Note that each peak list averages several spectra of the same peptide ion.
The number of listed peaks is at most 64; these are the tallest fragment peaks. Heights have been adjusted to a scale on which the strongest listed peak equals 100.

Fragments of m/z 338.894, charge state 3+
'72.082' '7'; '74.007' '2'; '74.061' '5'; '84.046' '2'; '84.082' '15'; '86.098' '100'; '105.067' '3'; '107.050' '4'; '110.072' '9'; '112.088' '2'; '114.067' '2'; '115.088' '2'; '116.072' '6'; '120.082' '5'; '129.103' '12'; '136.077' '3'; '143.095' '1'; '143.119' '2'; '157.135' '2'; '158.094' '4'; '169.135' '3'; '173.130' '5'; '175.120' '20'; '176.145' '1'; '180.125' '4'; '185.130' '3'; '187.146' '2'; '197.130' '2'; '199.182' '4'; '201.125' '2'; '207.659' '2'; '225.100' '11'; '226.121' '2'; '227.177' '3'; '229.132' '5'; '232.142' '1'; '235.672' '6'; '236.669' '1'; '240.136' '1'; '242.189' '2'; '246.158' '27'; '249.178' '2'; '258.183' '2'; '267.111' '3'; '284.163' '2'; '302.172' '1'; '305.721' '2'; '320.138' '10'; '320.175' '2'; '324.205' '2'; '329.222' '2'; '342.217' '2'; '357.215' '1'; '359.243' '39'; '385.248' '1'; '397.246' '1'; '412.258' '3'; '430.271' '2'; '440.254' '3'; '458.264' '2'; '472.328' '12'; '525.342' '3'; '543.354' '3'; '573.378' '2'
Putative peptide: LKSLTLLAR (almost certain)
PTMs: none | Chemical formula: C46H87N13O12 | Theoretical neutral mass: 1013.6597 Da | Bonds covered: 7 of 8 | Protein match: Bifunctional protein PutA (putA, P09546) | Species: Escherichia coli | Order not shown by the fragments: L1-K2
Fragment annotation: 175.120 y1 | 246.158 y2 | 359.243 y3 | 180.125 y3++ | 472.328 y4 | 236.669 y4++ | 573.378 y5 | 242.189 b2 | 329.222 b3 | 543.354 b5 | 158.094 y1-NH3 | 229.132 y2-NH3 | 342.217 y3-NH3 | 525.342 b5-H2O | 157.135 LA-CO internal | 173.130 SL-CO internal | 185.130 LA internal | 199.182 LL-CO internal | 201.125 SL internal | 227.177 LL internal | 284.163 SLT-H2O internal | 302.172 SLT internal | 430.271 KSLT internal | 74.061 Imm-T | 84.082 Imm-K-NH3 | 86.098 Imm-L/I | 112.088 Imm-R-NH3

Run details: Species: Escherichia coli. Peptides were fragmented with HCD.